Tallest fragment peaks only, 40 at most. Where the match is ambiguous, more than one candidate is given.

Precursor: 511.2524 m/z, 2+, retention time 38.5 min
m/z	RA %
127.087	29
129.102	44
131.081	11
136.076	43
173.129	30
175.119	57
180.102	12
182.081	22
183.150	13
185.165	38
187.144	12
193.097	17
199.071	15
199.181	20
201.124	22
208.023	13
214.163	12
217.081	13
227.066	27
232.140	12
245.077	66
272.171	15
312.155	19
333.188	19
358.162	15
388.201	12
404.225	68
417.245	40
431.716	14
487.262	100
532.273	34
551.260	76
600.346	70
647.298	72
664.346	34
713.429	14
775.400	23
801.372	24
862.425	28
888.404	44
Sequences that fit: {"EDIIM(+15.99)ATGR": 0.80, "EDLIM(+15.99)ATGR": 0.20}
Leucine and isoleucine cannot be told apart here.
Observed mass: 1020.490 Da
Fragment assignments, taking the likeliest candidate:
* 487.262 = y5-CH4SO
* 551.260 = y5
* 600.346 = y6-CH4SO
* 404.225 = y4
* 245.077 = b2
* 175.119 = y1
* 664.346 = y6
* 227.066 = b2-H2O
* 333.188 = y3
* 358.162 = b3
* 713.429 = y7-CH4SO
* 217.081 = a2
* 232.140 = y2

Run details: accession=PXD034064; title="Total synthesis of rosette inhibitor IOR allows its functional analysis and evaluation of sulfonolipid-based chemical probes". For digestion, trypsin was used.